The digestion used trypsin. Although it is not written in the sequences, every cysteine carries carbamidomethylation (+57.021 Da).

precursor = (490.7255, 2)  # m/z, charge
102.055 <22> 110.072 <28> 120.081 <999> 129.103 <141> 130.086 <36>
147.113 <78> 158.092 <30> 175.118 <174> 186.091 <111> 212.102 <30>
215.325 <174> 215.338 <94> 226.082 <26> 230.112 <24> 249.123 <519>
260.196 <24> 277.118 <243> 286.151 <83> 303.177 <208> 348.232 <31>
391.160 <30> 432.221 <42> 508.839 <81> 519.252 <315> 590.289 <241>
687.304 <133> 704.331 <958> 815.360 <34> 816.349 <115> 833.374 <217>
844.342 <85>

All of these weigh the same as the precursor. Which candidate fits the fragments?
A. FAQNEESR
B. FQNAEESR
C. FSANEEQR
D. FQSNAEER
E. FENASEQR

E
The b and y ion matches total 2 for A, 2 for B, 4 for C, 2 for D and 9 for E.

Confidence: 99%
Annotation: 102.055 -> imm. E; 120.081 -> imm. F; 158.092 -> y1-NH3; 175.118 -> y1; 249.123 -> a2; 277.118 -> b2; 286.151 -> y2-NH3; 303.177 -> y2; 391.160 -> b3; 432.221 -> y3; 519.252 -> y4; 590.289 -> y5; 687.304 -> y6-NH3; 704.331 -> y6; 815.360 -> y7-H2O; 816.349 -> y7-NH3; 833.374 -> y7